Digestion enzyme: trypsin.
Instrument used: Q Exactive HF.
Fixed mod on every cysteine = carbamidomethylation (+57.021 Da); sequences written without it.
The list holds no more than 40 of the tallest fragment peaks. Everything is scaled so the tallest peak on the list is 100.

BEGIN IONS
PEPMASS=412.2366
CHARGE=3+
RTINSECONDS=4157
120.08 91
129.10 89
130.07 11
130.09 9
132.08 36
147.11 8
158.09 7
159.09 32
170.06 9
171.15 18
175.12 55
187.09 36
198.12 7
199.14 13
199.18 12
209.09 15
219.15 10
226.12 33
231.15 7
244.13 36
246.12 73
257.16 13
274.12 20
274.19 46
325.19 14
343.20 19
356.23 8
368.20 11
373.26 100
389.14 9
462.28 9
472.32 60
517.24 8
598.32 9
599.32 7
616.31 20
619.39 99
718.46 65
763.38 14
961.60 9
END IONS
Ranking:
1. SWDKVFVVVR 0.99
Modifications: none
Chemical formula: C59H91N15O14
Error: +0.8 ppm
Explained intensity: 70%
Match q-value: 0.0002
Residues the ladder does not order: S1-W2
Peak assignments: 373.26 y3, 619.39 y5, 120.08 imm. F, 246.12 a2, 718.46 y6, 472.32 y4, 175.12 y1, 274.19 y2, 244.13 int DK, 159.09 imm. W, 274.12 b2, 616.31 b5, 343.20 int DKV, 171.15 int VV-CO, 763.38 b6, 257.16 y2-NH3, 199.14 int VV, 389.14 b3, 356.23 y3-NH3, 517.24 b4, 158.09 y1-NH3